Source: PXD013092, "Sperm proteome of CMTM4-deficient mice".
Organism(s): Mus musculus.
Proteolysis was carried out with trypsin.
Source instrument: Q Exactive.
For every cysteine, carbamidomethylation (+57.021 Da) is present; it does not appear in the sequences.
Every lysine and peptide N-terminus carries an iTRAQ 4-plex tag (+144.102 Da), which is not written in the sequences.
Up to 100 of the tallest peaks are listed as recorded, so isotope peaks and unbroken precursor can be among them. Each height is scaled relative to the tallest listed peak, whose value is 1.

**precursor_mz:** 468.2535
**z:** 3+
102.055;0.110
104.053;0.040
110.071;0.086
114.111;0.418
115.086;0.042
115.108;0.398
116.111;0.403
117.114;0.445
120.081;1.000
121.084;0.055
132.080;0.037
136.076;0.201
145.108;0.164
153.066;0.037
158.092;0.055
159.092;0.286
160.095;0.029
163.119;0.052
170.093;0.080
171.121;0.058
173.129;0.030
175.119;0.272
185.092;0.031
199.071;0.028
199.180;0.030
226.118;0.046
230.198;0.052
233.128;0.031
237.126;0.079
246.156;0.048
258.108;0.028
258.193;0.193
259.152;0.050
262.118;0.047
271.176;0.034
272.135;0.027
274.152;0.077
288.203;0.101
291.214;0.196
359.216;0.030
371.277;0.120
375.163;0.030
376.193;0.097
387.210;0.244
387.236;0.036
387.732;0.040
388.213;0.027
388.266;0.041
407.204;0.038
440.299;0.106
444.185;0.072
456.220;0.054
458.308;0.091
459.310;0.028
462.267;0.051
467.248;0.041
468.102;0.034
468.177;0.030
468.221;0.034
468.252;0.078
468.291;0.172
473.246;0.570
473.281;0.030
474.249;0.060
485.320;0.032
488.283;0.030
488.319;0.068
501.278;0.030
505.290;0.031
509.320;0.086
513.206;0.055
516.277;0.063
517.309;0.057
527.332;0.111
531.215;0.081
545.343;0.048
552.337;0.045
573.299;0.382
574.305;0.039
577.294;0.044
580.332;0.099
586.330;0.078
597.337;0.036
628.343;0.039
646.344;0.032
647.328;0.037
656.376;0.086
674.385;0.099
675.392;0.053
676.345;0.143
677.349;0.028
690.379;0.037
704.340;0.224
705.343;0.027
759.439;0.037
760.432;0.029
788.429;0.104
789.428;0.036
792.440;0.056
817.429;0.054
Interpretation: ELEGMLLPSNR
Posterior probability: 0.99
Lower-ranked matches: n/a
Precursor error: -1.5 ppm
Backbone bonds with an ion: 9 of 10
Neutral mass: 1401.739 Da
Annotated peaks:
473.246,y_4
117.114,reporter
114.111,reporter
116.111,reporter
115.108,reporter
573.299,b_4
175.119,y_1
704.340,b_5
145.108,whole tag
676.345,a_5
102.055,Imm-E
376.193,y_3
237.126,y_4 2+
468.252,parent 3+
586.330,y_5
274.152,b_1
516.277,b_3
474.249,y_4 isotope
158.092,y_1-NH3
456.220,y_4-NH3
817.429,b_6
246.156,a_1
104.053,Imm-M
574.305,b_4 isotope
387.236,b_2
789.428,a_6
488.283,a_3
677.349,a_5 isotope
705.343,b_5 isotope
272.135,y_2-NH3